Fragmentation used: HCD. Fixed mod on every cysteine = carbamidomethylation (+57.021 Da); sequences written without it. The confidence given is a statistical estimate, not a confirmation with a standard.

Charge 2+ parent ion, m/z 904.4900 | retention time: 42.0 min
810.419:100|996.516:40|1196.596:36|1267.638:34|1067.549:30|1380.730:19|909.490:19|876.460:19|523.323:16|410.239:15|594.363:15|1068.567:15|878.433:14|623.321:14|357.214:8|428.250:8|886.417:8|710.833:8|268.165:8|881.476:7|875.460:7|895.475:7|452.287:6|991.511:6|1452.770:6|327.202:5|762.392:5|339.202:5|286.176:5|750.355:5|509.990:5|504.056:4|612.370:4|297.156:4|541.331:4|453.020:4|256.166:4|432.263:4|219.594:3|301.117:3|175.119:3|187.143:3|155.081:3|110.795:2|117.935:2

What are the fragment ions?
y1 +R at 175.119 | y7 at 810.419 | y8 +V at 909.490 | y9 +S at 996.516 | y10 +A at 1067.549 | y11 +E at 1196.596 | y12 +A at 1267.638 | y13 +L at 1380.730 | b3 +ATL at 286.176 | b4 +A at 357.214 | b5 +A at 428.250 | b6 +L at 541.331 | b7 +A at 612.370 | b2-H2O at 155.081 | b3-H2O at 268.165 | b4-H2O at 339.202 | b5-H2O at 410.239 | b6-H2O at 523.323 | b7-H2O at 594.363 | b10-H2O at 881.476 | precursor-H2O^2+ at 895.475 | internal-LAA at 256.166 | internal-AALA at 327.202

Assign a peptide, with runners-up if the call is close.
ATLAALAEASVPLSNSHR
ID confidence: 90%

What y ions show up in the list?
y1, y7, y8, y9, y10, y11, y12 and y13.

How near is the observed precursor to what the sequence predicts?
Using the theoretical m/z of 904.4867, one obtains an error of +3.7 ppm.

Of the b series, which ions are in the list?
b3, b4, b5, b6 and b7.

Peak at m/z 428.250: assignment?
m/z 428.250 is identified as b5, representing the first 5 residues (ATLAA), charge 1+.